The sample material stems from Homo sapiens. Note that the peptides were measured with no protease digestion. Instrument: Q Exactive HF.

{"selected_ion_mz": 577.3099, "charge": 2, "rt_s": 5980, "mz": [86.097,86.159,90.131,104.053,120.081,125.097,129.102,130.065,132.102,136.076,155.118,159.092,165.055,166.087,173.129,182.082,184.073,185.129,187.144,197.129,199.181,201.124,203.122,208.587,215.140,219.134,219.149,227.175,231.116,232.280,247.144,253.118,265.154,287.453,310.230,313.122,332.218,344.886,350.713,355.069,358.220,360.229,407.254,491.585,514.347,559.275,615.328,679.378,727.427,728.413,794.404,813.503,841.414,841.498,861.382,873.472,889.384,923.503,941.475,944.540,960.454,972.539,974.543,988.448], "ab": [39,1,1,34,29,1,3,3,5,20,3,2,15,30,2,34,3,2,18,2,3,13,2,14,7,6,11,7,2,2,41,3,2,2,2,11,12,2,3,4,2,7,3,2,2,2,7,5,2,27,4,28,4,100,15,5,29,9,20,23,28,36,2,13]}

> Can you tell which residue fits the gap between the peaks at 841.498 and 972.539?
The two peaks differ by 131.041; this matches methionine (M), residue mass 131.040.

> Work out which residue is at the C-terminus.
Tyrosine (Y).

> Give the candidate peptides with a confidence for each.
VMIRDILMY
Estimated confidence: 99%
Close rivals: none close

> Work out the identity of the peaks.
ion	m/z
y1+	182.082
y2+	313.122
y7+	923.503
b2+	231.116
b5+	615.328
b6+	728.413
b7+	841.498
b8+	972.539
a2+	203.122
a7+	813.503
a8+	944.540
internal IL-CO	199.181
internal IL	227.175
L/I immonium	86.097
M immonium	104.053
Y immonium	136.076

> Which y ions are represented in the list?
y1, y2 and y7.

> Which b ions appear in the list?
b2, b5, b6, b7 and b8.

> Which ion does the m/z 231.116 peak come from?
Peak at m/z 231.116, assigned b2+: the first 2 residues (VM), charge 1+.